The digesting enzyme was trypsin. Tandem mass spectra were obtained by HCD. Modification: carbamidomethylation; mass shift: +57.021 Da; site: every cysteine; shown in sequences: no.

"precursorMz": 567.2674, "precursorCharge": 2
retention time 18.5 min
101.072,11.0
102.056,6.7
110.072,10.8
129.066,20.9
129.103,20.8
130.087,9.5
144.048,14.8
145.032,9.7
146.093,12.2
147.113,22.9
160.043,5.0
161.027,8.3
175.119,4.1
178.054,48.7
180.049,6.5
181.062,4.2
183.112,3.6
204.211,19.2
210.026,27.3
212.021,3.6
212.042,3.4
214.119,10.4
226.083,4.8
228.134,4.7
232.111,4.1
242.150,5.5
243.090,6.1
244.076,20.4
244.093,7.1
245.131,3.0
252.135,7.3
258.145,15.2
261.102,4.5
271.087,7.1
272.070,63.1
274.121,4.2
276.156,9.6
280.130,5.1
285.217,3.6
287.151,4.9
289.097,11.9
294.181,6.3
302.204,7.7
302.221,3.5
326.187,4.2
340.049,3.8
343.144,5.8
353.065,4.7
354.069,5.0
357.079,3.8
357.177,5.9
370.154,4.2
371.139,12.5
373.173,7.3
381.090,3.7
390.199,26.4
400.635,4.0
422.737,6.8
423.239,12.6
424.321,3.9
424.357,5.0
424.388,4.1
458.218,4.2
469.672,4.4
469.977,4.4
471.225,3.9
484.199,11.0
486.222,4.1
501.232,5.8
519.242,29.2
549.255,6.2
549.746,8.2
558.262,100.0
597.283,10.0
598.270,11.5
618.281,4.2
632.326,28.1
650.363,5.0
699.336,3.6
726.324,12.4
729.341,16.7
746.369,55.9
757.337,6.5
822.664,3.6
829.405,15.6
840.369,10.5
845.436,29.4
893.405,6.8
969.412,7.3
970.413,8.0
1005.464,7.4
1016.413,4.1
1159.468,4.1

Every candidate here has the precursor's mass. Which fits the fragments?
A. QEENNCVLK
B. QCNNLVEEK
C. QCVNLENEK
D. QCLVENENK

C, peptide QCVNLENEK. The matched b and y ions number 2 for A, 6 for B, 9 for C and 5 for D.

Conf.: high
Fragment assignments: 147.11 = y1; 276.16 = y2; 390.20 = y3; 519.24 = y4; 632.33 = y5; 746.37 = y6; 845.44 = y7; 1005.46 = y8; 289.10 = b2; 129.10 = y1-H2O; 130.09 = y1-NH3; 258.15 = y2-H2O; 373.17 = y3-NH3; 501.23 = y4-H2O; 729.34 = y6-NH3; 271.09 = b2-H2O; 272.07 = b2-NH3; 370.15 = b3-H2O; 371.14 = b3-NH3; 484.20 = b4-H2O; 597.28 = b5-H2O; 598.27 = b5-NH3; 726.32 = b6-H2O; 840.37 = b7-H2O; 969.41 = b8-H2O; 101.07 = a1; 261.10 = a2; 558.26 = parent-H2O++; 214.12 = int(VN); 226.08 = int(EN-H2O); 228.13 = int(NL); 244.09 = int(EN); 357.18 = int(NLE); 486.22 = int(LENE); 102.06 = imm(E); 970.41 = b8-H2O 13C